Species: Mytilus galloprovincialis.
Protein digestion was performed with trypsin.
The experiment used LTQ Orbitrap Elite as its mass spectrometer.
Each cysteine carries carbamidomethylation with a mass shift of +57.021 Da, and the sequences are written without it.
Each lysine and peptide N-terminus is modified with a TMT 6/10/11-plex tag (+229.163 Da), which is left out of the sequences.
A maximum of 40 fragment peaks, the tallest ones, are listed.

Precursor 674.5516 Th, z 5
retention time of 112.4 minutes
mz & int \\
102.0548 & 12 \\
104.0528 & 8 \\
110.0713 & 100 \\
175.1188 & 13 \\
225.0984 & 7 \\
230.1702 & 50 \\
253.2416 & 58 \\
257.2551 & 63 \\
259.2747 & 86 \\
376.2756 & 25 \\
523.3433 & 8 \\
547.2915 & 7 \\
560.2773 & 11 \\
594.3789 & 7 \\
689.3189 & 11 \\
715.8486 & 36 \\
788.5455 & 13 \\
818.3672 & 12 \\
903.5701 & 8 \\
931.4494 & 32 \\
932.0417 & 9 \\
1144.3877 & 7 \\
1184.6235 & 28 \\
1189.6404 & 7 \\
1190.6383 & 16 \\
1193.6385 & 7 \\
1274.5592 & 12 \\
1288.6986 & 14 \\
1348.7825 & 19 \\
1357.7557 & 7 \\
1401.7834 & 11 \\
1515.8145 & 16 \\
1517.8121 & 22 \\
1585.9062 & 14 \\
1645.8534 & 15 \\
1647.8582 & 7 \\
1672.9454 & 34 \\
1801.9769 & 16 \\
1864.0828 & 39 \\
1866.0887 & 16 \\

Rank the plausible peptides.
LRQEAENNMDHESALIKLEEEQQR, 99%

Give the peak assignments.
imm(E) at 102.0548; imm(M) at 104.0528; imm(H) at 110.0713; y1 at 175.1188; cleaved tag at 230.1702; y4 at 560.2773; y5 at 689.3189; b10^2+ at 715.8486; y6 at 818.3672; y7 at 931.4494; b8 at 1184.6235; y8 at 1288.6986; y9 at 1401.7834; y11 at 1585.9062; y12 at 1672.9454; y13 at 1801.9769

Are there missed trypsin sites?
Cleavage did not occur after R2 and K17; the total is 2.

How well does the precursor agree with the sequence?
From the calculated m/z, 674.5512, an error of +0.6 ppm follows.

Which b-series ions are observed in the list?
b8 and b10.

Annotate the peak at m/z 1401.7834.
m/z 1401.7834 corresponds to y9, i.e. the last 9 residues (IKLEEEQQR), charge 1+.